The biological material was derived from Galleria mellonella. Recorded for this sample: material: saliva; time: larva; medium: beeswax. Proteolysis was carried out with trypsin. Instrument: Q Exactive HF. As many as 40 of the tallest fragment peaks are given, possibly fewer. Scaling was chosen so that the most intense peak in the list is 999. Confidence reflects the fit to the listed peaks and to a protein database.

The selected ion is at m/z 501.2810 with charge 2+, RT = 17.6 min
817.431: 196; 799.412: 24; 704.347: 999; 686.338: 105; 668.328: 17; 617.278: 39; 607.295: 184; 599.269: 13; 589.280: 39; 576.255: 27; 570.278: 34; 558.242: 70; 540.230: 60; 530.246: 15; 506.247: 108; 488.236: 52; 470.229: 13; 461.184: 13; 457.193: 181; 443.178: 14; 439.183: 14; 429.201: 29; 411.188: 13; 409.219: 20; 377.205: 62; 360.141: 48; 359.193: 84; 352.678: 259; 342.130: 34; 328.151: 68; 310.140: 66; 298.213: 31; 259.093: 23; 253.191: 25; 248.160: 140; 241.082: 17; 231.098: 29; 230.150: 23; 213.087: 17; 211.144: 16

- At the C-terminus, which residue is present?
  Lysine, K.

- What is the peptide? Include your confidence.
  ALLPTEETK (prob. 99%)

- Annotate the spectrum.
  248.160 [y(2)], 377.205 [y(3)], 506.247 [y(4)], 607.295 [y(5)], 704.347 [y(6)], 352.678 [y(6)++], 817.431 [y(7)], 409.219 [y(7)++], 298.213 [b(3)], 230.150 [y(2)-H2O], 359.193 [y(3)-H2O], 488.236 [y(4)-H2O], 589.280 [y(5)-H2O], 686.338 [y(6)-H2O], 211.144 [int. LP], 213.087 [int. TE-H2O], 231.098 [int. TE], 241.082 [int. EE-H2O], 259.093 [int. EE], 310.140 [int. PTE-H2O], 328.151 [int. PTE], 342.130 [int. TEE-H2O], 360.141 [int. TEE], 457.193 [int. PTEE], 558.242 [int. PTEET]

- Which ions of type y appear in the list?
  y2, y3, y4, y5, y6 and y7.

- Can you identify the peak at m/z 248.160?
  You are looking at y(2) at m/z 248.160, which corresponds to the last 2 residues (TK), charge 1+.